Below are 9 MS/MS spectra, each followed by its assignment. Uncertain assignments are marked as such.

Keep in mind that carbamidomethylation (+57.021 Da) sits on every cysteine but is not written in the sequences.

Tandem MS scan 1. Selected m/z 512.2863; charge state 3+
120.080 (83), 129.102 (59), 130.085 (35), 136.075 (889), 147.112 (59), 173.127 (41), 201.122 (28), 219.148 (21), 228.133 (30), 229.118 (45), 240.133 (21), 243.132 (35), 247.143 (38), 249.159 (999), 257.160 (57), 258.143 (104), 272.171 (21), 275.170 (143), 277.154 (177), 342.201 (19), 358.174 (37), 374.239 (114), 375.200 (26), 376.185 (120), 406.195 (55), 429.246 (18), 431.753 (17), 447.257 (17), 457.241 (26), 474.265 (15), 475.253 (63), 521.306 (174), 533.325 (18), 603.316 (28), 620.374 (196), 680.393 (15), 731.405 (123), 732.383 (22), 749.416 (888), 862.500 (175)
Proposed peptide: KLVAEDQAFSVISK
Est. probability: 60%
Fragment ions: 120.080 immonium F, 129.102 y_1-H2O, 130.085 y_1-NH3, 147.112 y_1, 533.325 y_5, 680.393 y_6

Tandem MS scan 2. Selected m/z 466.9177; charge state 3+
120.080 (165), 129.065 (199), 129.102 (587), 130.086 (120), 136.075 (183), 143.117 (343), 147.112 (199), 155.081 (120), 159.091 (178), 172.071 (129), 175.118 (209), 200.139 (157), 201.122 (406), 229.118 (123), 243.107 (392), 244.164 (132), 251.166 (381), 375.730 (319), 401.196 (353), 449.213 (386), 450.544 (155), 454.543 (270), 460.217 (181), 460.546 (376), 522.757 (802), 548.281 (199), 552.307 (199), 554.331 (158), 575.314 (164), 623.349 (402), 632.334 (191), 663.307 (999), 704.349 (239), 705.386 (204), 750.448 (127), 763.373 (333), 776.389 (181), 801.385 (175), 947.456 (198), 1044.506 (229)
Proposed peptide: RYEVDIANYKK
Est. probability: 99%
Intensity explained: 32%; Bonds covered: 6 of 10
Fragment ions: 129.102 y_1-H2O, 130.086 y_1-NH3, 136.075 immonium Y, 147.112 y_1, 449.213 b_3, 548.281 b_4, 552.307 y_4, 623.349 y_5, 663.307 b_5, 776.389 b_6

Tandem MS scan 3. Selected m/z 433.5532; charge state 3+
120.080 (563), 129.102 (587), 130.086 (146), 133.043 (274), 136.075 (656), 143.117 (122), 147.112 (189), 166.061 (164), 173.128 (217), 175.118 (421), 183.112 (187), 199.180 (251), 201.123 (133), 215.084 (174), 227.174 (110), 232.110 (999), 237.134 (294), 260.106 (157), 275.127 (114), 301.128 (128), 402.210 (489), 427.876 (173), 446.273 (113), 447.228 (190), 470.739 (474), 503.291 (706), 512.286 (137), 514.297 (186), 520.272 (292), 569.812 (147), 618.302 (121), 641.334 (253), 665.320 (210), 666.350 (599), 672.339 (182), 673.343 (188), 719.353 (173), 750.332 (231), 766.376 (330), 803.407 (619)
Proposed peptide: CVVHHYGGLTR
Est. probability: 99%
Intensity explained: 56%; Bonds covered: 8 of 10
Fragment ions: 133.043 a_1, 136.075 immonium Y, 175.118 y_1, 232.110 a_2, 237.134 VH internal, 260.106 b_2, 301.128 HY internal, 402.210 y_7^2, 427.876 precursor-NH3^3, 446.273 y_4, 470.739 y_8^2, 503.291 y_5, 520.272 y_9^2, 569.812 y_10^2, 666.350 y_6, 803.407 y_7

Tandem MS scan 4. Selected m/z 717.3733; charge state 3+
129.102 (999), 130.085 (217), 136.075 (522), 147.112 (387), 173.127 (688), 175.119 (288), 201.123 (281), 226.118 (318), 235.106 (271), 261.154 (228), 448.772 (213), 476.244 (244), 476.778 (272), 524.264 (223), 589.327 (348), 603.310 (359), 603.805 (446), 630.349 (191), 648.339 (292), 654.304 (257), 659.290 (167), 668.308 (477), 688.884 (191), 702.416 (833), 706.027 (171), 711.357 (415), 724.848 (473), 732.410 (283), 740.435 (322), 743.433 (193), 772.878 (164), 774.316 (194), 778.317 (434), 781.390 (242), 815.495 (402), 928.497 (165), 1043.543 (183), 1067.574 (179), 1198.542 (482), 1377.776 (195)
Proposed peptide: ASYNNHSPIVDHLLLSGANK
Est. probability: 99%
Intensity explained: 64%; Bonds covered: 10 of 19
Fragment ions: 129.102 y_1-H2O, 130.085 y_1-NH3, 136.075 immonium Y, 147.112 y_1, 173.127 LS-CO internal, 201.123 LS internal, 261.154 y_2, 476.244 y_5, 476.778 y_9^2, 589.327 y_6, 659.290 b_12-H2O^2, 668.308 b_12^2, 702.416 y_7, 711.357 precursor-H2O^3, 724.848 b_13^2, 732.410 y_14^2, 772.878 b_14-NH3^2, 774.316 b_7, 781.390 b_14^2, 815.495 y_8, 1067.574 y_10, 1198.542 b_11

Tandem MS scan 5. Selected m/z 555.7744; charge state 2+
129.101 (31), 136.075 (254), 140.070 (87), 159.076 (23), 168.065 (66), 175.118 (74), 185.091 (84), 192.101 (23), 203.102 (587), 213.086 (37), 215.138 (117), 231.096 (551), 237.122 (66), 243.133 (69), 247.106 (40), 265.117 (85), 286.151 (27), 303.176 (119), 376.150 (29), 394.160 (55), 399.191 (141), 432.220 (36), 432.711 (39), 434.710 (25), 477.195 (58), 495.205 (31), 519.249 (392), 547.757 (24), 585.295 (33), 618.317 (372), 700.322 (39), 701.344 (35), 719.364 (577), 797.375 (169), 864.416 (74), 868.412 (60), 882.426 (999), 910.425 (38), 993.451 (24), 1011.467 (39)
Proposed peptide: ELAPDVDHSK
Est. probability: 90%
Intensity explained: 12%; Bonds covered: 4 of 9
Fragment ions: 129.101 y_1-H2O, 215.138 a_2, 243.133 b_2, 399.191 y_7^2, 434.710 y_8^2, 585.295 y_5, 700.322 y_6, 797.375 y_7, 868.412 y_8

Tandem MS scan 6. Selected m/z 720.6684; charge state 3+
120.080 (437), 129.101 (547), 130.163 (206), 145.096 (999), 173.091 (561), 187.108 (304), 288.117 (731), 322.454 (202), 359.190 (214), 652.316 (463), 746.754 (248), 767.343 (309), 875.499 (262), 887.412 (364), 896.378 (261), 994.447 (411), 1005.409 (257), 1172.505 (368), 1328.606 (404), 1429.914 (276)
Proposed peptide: TADVTDTKGVEFEDFCLGR
Est. probability: 90%
Intensity explained: 68%; Bonds covered: 8 of 18
Fragment ions: 120.080 immonium F, 145.096 a_2, 173.091 b_2, 288.117 b_3, 652.316 y_5, 767.343 y_6, 887.412 y_15^2, 896.378 y_7, 994.447 y_17^2, 1172.505 y_9, 1328.606 y_11

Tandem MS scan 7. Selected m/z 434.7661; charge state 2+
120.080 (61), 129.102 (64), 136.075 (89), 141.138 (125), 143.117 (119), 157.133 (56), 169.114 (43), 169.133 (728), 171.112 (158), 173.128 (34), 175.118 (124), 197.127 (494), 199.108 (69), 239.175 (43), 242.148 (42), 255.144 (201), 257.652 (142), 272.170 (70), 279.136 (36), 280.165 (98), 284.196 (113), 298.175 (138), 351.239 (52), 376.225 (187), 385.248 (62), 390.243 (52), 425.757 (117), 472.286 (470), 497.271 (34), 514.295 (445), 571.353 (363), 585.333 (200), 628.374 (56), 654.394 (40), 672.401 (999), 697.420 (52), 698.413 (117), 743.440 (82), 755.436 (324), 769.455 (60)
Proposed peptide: LGLAPLER
Est. probability: 99%
Intensity explained: 29%; Bonds covered: 5 of 7
Fragment ions: 143.117 a_2, 171.112 b_2, 175.118 y_1, 242.148 GLA internal, 257.652 y_4^2, 284.196 b_3, 425.757 precursor-H2O^2, 497.271 y_4-NH3, 514.295 y_4, 585.333 y_5, 698.413 y_6, 755.436 y_7

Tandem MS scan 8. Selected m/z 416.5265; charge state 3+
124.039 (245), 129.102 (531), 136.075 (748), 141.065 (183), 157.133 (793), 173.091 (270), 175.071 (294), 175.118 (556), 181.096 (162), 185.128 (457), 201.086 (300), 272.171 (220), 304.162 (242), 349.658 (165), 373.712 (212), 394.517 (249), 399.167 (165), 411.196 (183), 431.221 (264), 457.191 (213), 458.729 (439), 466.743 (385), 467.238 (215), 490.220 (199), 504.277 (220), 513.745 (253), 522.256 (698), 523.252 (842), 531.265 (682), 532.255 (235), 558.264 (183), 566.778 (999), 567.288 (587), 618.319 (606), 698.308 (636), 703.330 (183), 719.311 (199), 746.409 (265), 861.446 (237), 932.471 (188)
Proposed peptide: DSEDRIDGGGAR
Est. probability: 90%
Intensity explained: 30%; Bonds covered: 5 of 11
Fragment ions: 175.071 a_2, 175.118 y_1, 349.658 b_6-H2O^2, 458.729 y_9^2, 523.252 y_10^2, 532.255 y_6, 558.264 y_11-NH3^2, 566.778 y_11^2, 698.308 b_6-H2O

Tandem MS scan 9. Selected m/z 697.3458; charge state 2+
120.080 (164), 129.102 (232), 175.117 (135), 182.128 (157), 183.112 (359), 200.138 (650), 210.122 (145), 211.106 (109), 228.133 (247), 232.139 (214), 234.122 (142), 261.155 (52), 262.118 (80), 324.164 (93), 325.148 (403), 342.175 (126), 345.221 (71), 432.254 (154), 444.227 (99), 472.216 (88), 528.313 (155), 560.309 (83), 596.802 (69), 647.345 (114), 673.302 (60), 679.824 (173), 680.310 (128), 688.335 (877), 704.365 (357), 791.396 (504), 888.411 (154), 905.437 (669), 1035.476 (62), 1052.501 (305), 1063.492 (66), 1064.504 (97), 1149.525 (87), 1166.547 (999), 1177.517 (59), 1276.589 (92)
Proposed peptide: QVNFNSGSQSLGR
Est. probability: 99%
Intensity explained: 80%; Bonds covered: 11 of 12
Fragment ions: 120.080 immonium F, 175.117 y_1, 200.138 a_2, 210.122 b_2-H2O, 211.106 b_2-NH3, 228.133 b_2, 232.139 y_2, 234.122 NF-CO internal, 262.118 NF internal, 324.164 b_3-H2O, 325.148 b_3-NH3, 342.175 b_3, 345.221 y_3, 432.254 y_4, 472.216 b_4-NH3, 560.309 y_5, 647.345 y_6, 688.335 precursor-H2O^2, 704.365 y_7, 791.396 y_8, 888.411 y_9-NH3, 905.437 y_9, 1035.476 y_10-NH3, 1052.501 y_10, 1149.525 y_11-NH3, 1166.547 y_11

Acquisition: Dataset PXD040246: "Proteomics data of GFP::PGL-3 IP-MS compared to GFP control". Organism: Caenorhabditis elegans. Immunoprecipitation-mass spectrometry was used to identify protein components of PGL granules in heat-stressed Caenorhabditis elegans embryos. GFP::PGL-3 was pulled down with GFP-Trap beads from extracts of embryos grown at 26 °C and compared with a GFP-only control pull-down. The protease here was trypsin. Acquisition: HCD on Orbitrap Exploris 480.